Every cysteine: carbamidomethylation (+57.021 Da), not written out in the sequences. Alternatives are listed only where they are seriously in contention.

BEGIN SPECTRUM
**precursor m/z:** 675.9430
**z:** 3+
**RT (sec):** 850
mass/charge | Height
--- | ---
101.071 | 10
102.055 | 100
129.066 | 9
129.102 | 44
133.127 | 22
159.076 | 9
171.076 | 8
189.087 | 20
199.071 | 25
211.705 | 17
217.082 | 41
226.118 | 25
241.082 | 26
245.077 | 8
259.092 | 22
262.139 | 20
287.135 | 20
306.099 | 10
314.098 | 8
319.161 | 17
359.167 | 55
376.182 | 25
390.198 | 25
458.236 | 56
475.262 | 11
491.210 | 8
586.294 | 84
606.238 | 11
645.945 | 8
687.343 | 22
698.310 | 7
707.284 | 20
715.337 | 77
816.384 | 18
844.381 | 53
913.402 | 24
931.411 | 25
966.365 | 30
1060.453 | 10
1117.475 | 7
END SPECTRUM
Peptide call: RSDVQEESEGSDTDDNKD
Chance of being right: 99%
Elemental formula: C76H120N24O41
Theoretical neutral mass: 2024.8043 Da
Error: +1.4 ppm
Bond coverage: 13 of 17
From protein: Tyrosine-protein kinase BAZ1B (BAZ1B, Q9UIG0)
Observed mass: 2024.807 Da
Order not shown by the fragments: R1-D3, S11-D12, K17-D18
Ions assigned:
| m/z | ion |
|---|---|
| 101.071 | imm. Q |
| 102.055 | imm. E |
| 189.087 | int(ES-CO) |
| 199.071 | int(ES-H2O) |
| 217.082 | int(ES) |
| 241.082 | int(EE-H2O) |
| 259.092 | int(EE) |
| 262.139 | y2 |
| 359.167 | b3 |
| 376.182 | y3 |
| 458.236 | b4 |
| 491.210 | y4 |
| 586.294 | b5 |
| 606.238 | y5 |
| 687.343 | a6 |
| 698.310 | b6-NH3 |
| 707.284 | y6 |
| 715.337 | b6 |
| 816.384 | a7 |
| 844.381 | b7 |
| 913.402 | b8-H2O |
| 931.411 | b8 |
| 966.365 | y9 |
| 1060.453 | b9 |
| 1117.475 | b10 |

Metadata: Biological source: Homo sapiens. Sample details: material: T lymphocyte nuclei; extract: TiO2 phosphopeptide enrichment; silac mix: resting vs IL-2 stimulated 5 min. The experiment used HCD for fragmentation.